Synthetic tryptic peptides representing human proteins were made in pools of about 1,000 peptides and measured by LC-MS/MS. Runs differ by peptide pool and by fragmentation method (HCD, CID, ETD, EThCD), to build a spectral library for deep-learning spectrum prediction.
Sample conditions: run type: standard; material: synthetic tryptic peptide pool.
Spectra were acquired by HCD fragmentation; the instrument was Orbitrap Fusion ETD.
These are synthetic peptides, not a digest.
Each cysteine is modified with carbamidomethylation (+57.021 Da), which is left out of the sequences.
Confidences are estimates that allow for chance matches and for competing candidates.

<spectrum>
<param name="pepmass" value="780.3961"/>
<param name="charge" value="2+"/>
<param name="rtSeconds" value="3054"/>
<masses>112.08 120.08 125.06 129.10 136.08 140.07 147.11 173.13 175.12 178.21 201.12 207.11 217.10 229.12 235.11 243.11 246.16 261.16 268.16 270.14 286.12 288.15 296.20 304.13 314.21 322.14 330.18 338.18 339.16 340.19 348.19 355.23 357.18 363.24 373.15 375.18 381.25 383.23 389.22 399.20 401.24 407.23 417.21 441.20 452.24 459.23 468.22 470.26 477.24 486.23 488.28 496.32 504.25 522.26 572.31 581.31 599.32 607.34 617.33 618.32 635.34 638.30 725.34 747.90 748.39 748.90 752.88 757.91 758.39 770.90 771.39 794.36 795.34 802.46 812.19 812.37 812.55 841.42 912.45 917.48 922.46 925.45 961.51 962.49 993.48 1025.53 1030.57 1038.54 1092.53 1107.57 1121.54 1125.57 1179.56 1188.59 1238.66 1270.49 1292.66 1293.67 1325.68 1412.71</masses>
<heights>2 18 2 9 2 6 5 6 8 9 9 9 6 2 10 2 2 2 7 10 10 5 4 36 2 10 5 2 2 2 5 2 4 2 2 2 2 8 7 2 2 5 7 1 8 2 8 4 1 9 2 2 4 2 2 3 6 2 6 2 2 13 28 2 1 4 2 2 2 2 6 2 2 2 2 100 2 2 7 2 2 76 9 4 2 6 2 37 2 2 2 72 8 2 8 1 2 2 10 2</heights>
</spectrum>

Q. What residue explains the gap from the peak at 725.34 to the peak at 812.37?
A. That is a gap of 87.03, so it matches serine (S) (residue mass 87.03).

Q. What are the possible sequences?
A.
1) FSSLSLLSSWNYR	0.99

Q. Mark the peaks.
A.
175.12 y1
338.18 y2
638.30 y4
725.34 y5
812.37 y6
925.45 y7
1038.54 y8
1125.57 y9
1238.66 y10
1325.68 y11
1412.71 y12
235.11 b2
322.14 b3
522.26 b5
635.34 b6
794.36 y6-H2O
795.34 y6-NH3
1107.57 y9-H2O
217.10 b2-H2O
304.13 b3-H2O
417.21 b4-H2O
504.25 b5-H2O
617.33 b6-H2O
207.11 a2
607.34 a6
771.39 precursor-H2O^2
173.13 internal SL-CO
201.12 internal SL
270.14 internal SSL-H2O
288.15 internal SSL
296.20 internal LSL-H2O
314.21 internal LSL
375.18 internal SSLS
401.24 internal SLSL
120.08 F immonium
136.08 Y immonium
618.32 b6-H2O iso1

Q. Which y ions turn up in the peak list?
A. y1, y2, y4, y5, y6, y7, y8, y9, y10, y11 and y12.

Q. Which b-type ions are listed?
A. b2, b3, b5 and b6.

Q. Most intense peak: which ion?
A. m/z 812.37: y6, the last 6 residues (SSWNYR), charge 1+.